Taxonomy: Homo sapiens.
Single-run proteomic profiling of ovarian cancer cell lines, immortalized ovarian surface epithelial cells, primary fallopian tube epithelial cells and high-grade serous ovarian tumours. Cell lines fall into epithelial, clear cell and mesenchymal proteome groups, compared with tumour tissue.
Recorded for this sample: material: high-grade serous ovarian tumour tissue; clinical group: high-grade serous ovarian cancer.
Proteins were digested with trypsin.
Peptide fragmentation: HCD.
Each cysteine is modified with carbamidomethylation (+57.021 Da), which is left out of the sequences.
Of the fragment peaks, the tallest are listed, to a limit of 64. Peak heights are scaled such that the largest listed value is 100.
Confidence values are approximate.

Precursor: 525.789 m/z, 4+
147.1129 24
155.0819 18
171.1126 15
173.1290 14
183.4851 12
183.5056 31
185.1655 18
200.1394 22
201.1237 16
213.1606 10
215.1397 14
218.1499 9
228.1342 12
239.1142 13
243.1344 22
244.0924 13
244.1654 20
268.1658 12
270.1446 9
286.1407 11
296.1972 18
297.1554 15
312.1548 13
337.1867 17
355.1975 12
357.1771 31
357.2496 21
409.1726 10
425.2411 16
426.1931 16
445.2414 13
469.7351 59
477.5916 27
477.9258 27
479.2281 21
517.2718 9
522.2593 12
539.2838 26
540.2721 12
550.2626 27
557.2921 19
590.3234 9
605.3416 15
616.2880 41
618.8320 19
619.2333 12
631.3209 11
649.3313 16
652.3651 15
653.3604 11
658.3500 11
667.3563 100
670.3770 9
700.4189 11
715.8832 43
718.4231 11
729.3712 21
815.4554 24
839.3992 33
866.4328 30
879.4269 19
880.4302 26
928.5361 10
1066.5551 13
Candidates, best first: {"LENISLPPGLSIHIHCTAK": "99%"}
PTMs: only the fixed ones | Theoretical neutral mass: 2099.1197 Da | Cleavages seen: 14 of 18 | Protein's organism: Homo sapiens | Neutral mass: 2099.127 Da
Annotated peaks: 147.1129 [y1], 155.0819 [int. PG], 171.1126 [int. GL], 200.1394 [y2-H2O], 201.1237 [y2-NH3], 215.1397 [a2], 218.1499 [y2], 228.1342 [int. NI], 243.1344 [b2], 244.0924 [int. EN], 268.1658 [int. PGL], 355.1975 [int. PGLS], 357.1771 [b3], 445.2414 [y12 3+], 477.5916 [y13 3+], 477.9258 [y13 3+ isotope], 479.2281 [y4], 539.2838 [b5-H2O], 540.2721 [b5-NH3], 557.2921 [b5], 590.3234 [y10 2+], 605.3416 [int. PGLSIH], 616.2880 [y5], 618.8320 [y11 2+], 652.3651 [b6-H2O], 658.3500 [y12-H2O 2+], 667.3563 [y12 2+], 670.3770 [b6], 715.8832 [y13 2+], 729.3712 [y6], 866.4328 [y7], 1066.5551 [y9]